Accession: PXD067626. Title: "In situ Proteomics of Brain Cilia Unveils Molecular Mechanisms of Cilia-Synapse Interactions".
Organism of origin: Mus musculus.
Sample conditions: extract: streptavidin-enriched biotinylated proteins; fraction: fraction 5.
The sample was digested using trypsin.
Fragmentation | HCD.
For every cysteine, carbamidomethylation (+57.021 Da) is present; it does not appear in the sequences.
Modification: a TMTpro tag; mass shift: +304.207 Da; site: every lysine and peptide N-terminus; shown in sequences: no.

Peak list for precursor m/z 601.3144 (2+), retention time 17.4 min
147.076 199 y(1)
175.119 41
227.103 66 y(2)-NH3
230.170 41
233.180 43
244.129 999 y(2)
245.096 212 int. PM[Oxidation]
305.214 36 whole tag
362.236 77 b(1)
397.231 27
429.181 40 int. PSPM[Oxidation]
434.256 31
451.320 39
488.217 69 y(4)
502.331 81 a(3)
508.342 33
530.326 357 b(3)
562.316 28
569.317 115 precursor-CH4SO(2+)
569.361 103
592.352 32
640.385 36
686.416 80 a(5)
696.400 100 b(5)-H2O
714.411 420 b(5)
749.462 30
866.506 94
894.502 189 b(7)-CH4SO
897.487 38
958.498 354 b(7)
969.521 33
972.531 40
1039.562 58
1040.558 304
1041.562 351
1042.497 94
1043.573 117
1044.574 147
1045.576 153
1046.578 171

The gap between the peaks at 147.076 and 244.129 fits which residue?
For a gap of 97.053, the match is proline (P), with residue mass 97.053.

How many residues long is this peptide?
9 amino acid residues.

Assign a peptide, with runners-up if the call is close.
GPAPSPM[Oxidation]PQ, probability 95%

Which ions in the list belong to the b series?
b1, b3, b5 and b7.

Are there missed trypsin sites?
No missed sites.

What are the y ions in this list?
y1, y2 and y4.

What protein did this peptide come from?
Spectrin beta chain (Sptbn2, Q68FG2), residues 2188 to 2196.